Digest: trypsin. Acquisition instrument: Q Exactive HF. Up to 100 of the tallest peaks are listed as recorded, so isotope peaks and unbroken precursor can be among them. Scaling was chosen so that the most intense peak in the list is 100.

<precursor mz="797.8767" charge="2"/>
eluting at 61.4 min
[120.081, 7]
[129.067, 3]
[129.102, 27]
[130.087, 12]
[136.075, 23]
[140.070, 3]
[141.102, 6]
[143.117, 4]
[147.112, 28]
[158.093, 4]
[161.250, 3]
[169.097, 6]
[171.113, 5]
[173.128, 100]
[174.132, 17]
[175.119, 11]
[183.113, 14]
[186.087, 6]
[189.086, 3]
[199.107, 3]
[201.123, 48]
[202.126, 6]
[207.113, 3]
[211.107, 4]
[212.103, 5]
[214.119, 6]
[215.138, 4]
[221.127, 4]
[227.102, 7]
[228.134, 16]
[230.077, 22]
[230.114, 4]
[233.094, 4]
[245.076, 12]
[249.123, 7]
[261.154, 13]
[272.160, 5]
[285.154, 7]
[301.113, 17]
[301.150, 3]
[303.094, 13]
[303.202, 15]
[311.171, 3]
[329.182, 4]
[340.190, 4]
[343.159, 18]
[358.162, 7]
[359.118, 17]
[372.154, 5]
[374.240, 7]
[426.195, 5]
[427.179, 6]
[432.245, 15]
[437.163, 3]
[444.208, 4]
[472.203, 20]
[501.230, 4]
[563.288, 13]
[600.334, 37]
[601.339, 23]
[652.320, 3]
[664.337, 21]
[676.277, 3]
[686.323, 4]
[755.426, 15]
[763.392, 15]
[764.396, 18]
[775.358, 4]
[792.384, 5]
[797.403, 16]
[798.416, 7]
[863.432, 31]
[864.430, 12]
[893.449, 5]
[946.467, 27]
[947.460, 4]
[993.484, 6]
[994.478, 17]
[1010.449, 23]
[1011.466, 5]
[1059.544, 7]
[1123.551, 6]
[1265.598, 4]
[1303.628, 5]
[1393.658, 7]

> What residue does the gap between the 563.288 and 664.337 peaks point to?
The observed gap, 101.049, agrees with the residue mass of threonine (T), 101.048.

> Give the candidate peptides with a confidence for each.
* INDEIM[+15.9949]AQTMEGVK: very strong

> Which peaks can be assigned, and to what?
* 129.102 = y1-H2O
* 130.087 = y1-NH3
* 147.112 = y1
* 211.107 = b2-NH3
* 228.134 = b2
* 301.150 = internal AQT
* 303.202 = y3
* 343.159 = b3
* 358.162 = internal DEI
* 359.118 = internal NDE
* 432.245 = y4
* 444.208 = a4
* 472.203 = b4
* 563.288 = y5
* 664.337 = y6
* 775.358 = y7-NH3
* 792.384 = y7
* 863.432 = y8
* 864.430 = y8 iso1
* 946.467 = y9-CH4SO
* 947.460 = y9-CH4SO iso1
* 1010.449 = y9
* 1011.466 = y9 iso1
* 1059.544 = y10-CH4SO
* 1123.551 = y10
* 1303.628 = y12-CH4SO

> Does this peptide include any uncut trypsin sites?
No site was missed.

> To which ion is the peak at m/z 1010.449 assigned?
The peak at m/z 1010.449 is the ion y9, which here means the last 9 residues (MAQTMEGVK), charge 1+.

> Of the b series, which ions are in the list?
b2, b3 and b4.